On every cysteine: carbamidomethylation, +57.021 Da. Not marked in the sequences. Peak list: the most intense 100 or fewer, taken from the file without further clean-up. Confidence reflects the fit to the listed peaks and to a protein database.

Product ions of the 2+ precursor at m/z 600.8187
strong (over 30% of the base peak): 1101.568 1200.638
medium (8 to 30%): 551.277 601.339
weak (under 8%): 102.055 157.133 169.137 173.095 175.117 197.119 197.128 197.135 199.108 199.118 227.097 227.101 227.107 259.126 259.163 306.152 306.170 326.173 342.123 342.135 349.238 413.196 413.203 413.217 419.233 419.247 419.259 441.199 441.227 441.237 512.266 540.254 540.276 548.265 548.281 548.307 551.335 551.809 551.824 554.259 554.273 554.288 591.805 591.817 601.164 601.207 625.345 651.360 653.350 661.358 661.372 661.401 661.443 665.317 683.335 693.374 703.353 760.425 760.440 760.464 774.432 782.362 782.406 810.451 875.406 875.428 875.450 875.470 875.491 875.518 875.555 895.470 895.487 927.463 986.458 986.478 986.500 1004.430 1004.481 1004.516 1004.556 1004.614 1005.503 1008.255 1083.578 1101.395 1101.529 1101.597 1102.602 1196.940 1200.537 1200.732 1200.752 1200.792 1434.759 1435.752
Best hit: VPEDVIEIMR (prob. 99%)
Modifications: none; Calculated monoisotopic mass: 1199.6220 Da; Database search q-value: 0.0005; Protein match: Vicilin-like seed storage protein At2g18540 isoform X1 (LOC107896407, A0A1U8IG12); Residues the ladder does not order: none
Assigned peaks: 102.055 Imm-E, 169.137 a2, 175.117 y1, 197.128 b2, 326.173 b3, 413.203 a4, 419.247 y3, 441.199 b4, 540.276 b5, 548.281 y4, 551.277 y9(2+), 591.817 prec-18(2+), 653.350 b6, 661.372 y5, 760.440 y6, 782.406 b7, 875.470 y7, 895.487 b8, 986.500 y8-18, 1004.516 y8, 1101.568 y9, 1200.638 prec

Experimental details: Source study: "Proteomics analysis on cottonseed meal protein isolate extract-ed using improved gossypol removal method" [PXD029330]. The analysed material came from Gossypium hirsutum. The study developed an alkaline extraction with an acidified ethanol gossypol-removal step to make a cottonseed meal protein isolate fit for human food. Label-free shotgun proteomics compared the isolate before and after gossypol removal, with three biological replicates each. Digestibility fractions from an in vitro pepsin and trypsin/chymotrypsin assay were also profiled. Experimental condition: material: cottonseed meal protein isolate; treatment: gossypol removal (phosphoric acid in ethanol). Protease used: trypsin. Data acquired on TripleTOF 6600.